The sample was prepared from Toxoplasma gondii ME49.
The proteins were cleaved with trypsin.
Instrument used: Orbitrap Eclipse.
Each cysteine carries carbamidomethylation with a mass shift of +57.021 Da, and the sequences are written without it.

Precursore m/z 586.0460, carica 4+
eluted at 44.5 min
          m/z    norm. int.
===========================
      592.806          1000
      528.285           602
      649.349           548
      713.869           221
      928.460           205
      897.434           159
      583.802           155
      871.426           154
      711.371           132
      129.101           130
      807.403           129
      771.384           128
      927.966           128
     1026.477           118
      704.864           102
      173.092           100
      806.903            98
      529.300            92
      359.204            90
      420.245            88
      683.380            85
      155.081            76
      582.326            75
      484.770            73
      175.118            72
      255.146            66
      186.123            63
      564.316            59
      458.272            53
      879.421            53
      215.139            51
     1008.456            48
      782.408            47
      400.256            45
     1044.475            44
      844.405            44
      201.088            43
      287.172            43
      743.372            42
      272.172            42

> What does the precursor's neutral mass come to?
Evaluating 4 × (m/z − 1.00728) gives 2340.155 Da.

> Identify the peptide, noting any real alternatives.
EATGKLEADELESERGPAVSPR (prob. 99%)

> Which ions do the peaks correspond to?
592.81: y11^2
528.29: y10^2
649.35: y12^2
713.87: y13^2
928.46: y17^2 13C
897.43: b9-H2O
583.80: y11-H2O^2
871.43: y16^2
711.37: b7-H2O
807.40: y15^2 13C
771.38: y14^2
927.97: y17^2
1026.48: b10-H2O
704.86: y13-H2O^2
173.09: a2
806.90: y15^2
359.20: y3
420.25: y8^2
683.38: y7
155.08: GP internal
582.33: b6-H2O
484.77: y9^2
175.12: y1
255.15: y2-NH3
186.12: GK internal
458.27: y4
782.41: b8-H2O
400.26: TGKL internal
1044.48: b10
201.09: b2
287.17: TGK internal
272.17: y2